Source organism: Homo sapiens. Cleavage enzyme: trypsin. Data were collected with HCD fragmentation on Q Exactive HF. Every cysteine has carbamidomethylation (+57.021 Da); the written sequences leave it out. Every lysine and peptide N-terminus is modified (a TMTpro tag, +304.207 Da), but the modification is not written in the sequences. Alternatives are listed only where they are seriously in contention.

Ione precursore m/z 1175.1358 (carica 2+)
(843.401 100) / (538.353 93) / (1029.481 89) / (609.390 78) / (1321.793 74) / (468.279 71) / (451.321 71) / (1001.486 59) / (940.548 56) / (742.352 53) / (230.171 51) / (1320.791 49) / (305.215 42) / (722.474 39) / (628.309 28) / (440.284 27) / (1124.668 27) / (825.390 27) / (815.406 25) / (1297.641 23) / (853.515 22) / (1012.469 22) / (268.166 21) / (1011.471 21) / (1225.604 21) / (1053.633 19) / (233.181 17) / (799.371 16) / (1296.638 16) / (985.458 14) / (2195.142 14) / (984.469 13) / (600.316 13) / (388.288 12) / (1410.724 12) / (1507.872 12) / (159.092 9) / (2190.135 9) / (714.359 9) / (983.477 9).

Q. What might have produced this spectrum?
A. {"YCNTWPVAISMLASK": 0.99}

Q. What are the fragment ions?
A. 159.092 -> imm(W); 268.166 -> internal PVA; 305.215 -> intact tag; 440.284 -> a1; 451.321 -> y1; 468.279 -> b1; 538.353 -> y2; 600.316 -> a2; 609.390 -> y3; 628.309 -> b2; 714.359 -> a3; 722.474 -> y4; 742.352 -> b3; 815.406 -> a4; 825.390 -> b4-H2O; 843.401 -> b4; 853.515 -> y5; 940.548 -> y6; 1001.486 -> a5; 1011.471 -> b5-H2O; 1012.469 -> b5-H2O iso1; 1029.481 -> b5; 1053.633 -> y7; 1124.668 -> y8; 1225.604 -> b7; 1296.638 -> b8; 1297.641 -> b8 iso1; 1320.791 -> y10; 1321.793 -> y10 iso1

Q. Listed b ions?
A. b1, b2, b3, b4, b5, b7 and b8.

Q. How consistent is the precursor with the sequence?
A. Calculated m/z 1175.1332 implies an error of +2.2 ppm.

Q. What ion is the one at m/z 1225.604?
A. At m/z 1225.604 the ion is b7, which denotes the first 7 residues (YCNTWPV), charge 1+.

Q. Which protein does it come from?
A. Sorbitol dehydrogenase (SORD, Q00796), residues 300 to 314.